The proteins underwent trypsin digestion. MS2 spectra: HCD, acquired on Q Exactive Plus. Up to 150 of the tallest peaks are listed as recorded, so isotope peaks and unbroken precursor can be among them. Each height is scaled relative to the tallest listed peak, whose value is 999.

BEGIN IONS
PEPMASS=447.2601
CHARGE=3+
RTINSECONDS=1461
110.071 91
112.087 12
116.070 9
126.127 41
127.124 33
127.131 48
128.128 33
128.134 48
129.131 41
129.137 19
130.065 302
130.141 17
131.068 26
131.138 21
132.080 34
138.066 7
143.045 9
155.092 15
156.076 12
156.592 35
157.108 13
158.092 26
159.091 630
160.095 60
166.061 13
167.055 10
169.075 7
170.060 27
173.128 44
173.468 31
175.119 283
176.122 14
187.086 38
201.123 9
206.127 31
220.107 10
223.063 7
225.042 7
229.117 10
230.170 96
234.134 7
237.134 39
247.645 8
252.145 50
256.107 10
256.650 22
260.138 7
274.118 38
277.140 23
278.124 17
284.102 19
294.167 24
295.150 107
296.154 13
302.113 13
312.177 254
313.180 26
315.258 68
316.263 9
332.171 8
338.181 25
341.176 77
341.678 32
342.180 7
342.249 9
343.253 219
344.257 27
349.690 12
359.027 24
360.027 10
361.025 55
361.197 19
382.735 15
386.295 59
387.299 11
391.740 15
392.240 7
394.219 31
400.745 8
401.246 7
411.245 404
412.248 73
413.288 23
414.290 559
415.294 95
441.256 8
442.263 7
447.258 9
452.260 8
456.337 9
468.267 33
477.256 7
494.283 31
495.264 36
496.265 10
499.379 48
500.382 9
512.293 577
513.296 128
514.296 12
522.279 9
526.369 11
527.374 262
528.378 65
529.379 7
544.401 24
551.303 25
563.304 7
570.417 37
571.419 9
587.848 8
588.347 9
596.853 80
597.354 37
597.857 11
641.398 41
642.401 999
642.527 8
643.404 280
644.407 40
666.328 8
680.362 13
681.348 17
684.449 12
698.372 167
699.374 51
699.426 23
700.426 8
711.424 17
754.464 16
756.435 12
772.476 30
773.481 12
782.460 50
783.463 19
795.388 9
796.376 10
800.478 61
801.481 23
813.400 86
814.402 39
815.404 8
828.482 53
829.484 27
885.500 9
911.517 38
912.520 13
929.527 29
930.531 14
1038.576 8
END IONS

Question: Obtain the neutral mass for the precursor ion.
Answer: 1338.758 Da, from (m/z − 1.00728) × 3.

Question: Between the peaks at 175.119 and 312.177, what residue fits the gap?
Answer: Observed 137.058, residue mass 137.059, matched to histidine (H).

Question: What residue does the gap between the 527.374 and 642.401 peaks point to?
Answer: Gap: 115.027 | Match: aspartate (D) | Residue mass: 115.027

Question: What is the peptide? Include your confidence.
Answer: (+229.16)-LALDWTVHR
Estimated confidence: firm

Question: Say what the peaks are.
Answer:
- 110.071: immonium H
- 112.087: immonium R-NH3
- 126.127: reporter ion
- 127.124: reporter ion
- 127.131: reporter ion
- 128.128: reporter ion
- 128.134: reporter ion
- 129.131: reporter ion
- 129.137: reporter ion
- 130.141: reporter ion
- 131.138: reporter ion
- 156.592: y(2)++
- 157.108: y(1)-H2O+
- 158.092: y(1)-NH3+
- 159.091: immonium W
- 160.095: immonium W iso1
- 173.128: internal TV-CO
- 175.119: y(1)+
- 176.122: y(1)+ iso1
- 201.123: internal TV
- 206.127: y(3)++
- 229.117: internal LD
- 230.170: tag ion
- 237.134: internal VH
- 247.645: y(4)-H2O++
- 256.650: y(4)++
- 274.118: internal DW-CO
- 294.167: y(2)-H2O+
- 295.150: y(2)-NH3+
- 296.154: y(2)-NH3+ iso1
- 302.113: internal DW
- 312.177: y(2)+
- 313.180: y(2)+ iso1
- 315.258: a(1)+
- 316.263: a(1)+ iso1
- 338.181: internal TVH
- 341.176: y(5)-NH3++
- 341.678: y(5)-NH3++ iso1
- 342.180: y(5)-NH3++ iso2
- 343.253: b(1)+
- 344.257: b(1)+ iso1
- 349.690: y(5)++
- 386.295: a(2)+
- 387.299: a(2)+ iso1
- 394.219: y(3)-NH3+
- 411.245: y(3)+
- 412.248: y(3)+ iso1
- 414.290: b(2)+
- 415.294: b(2)+ iso1
- 441.256: precursor-H2O+++
- 447.258: precursor+++
- 494.283: y(4)-H2O+
- 495.264: y(4)-NH3+
- 496.265: y(4)-NH3+ iso1
- 499.379: a(3)+
- 500.382: a(3)+ iso1
- 512.293: y(4)+
- 513.296: y(4)+ iso1
- 514.296: y(4)+ iso2
- 527.374: b(3)+
- 528.378: b(3)+ iso1
- 529.379: b(3)+ iso2
- 642.401: b(4)+
- 643.404: b(4)+ iso1
- 644.407: b(4)+ iso2
- 680.362: y(5)-H2O+
- 681.348: y(5)-NH3+
- 698.372: y(5)+
- 699.374: y(5)+ iso1
- 795.388: y(6)-H2O+
- 796.376: y(6)-NH3+
- 813.400: y(6)+
- 814.402: y(6)+ iso1
- 815.404: y(6)+ iso2
- 828.482: b(5)+
- 829.484: b(5)+ iso1
- 911.517: b(6)-H2O+
- 912.520: b(6)-H2O+ iso1
- 929.527: b(6)+
- 930.531: b(6)+ iso1

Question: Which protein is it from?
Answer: NADH dehydrogenase [ubiquinone] 1 beta subcomplex subunit 9 (CTHT_0048190, G0SAY0, Chaetomium thermophilum), residues 17 to 25.

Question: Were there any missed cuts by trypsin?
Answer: None present.